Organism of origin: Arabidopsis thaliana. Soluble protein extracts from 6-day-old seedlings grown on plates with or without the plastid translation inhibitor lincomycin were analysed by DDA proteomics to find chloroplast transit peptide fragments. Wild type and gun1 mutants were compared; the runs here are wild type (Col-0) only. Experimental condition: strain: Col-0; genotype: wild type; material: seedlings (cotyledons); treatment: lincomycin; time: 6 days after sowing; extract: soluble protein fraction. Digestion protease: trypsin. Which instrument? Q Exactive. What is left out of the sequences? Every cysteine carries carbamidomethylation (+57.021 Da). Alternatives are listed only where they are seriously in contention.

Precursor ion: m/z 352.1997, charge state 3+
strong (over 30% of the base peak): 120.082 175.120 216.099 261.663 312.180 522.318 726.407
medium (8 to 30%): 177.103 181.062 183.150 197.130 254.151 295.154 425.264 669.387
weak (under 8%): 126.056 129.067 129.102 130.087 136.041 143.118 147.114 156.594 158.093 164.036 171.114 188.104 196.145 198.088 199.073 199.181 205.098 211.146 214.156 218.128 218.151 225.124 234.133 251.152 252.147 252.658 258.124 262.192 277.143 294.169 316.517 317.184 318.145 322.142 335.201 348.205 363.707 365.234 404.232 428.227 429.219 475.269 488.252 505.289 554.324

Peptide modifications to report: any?
No, nothing to report.

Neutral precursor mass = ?
Neutral mass = 3 × (m/z − 1.00728) = 1053.577 Da.

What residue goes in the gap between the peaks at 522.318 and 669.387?
For a gap of 147.069, the match is phenylalanine (F), with residue mass 147.068.

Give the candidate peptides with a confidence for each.
* SQIGFPIHR [confident, 99%]

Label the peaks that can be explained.
120.082 [immonium F]; 143.118 [int IG-CO]; 156.594 [y2++]; 158.093 [y1-NH3]; 171.114 [int IG]; 175.120 [y1]; 177.103 [int GF-CO]; 183.150 [int PI-CO]; 188.104 [a2]; 198.088 [b2-H2O]; 199.073 [b2-NH3]; 205.098 [int GF]; 211.146 [int PI]; 216.099 [b2]; 251.152 [int IH]; 261.663 [y4++]; 294.169 [y2-H2O]; 295.154 [y2-NH3]; 312.180 [y2]; 335.201 [y5++]; 348.205 [int PIH]; 363.707 [y6++]; 425.264 [y3]; 505.289 [y4-NH3]; 522.318 [y4]; 669.387 [y5]; 726.407 [y6]

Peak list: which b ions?
b2.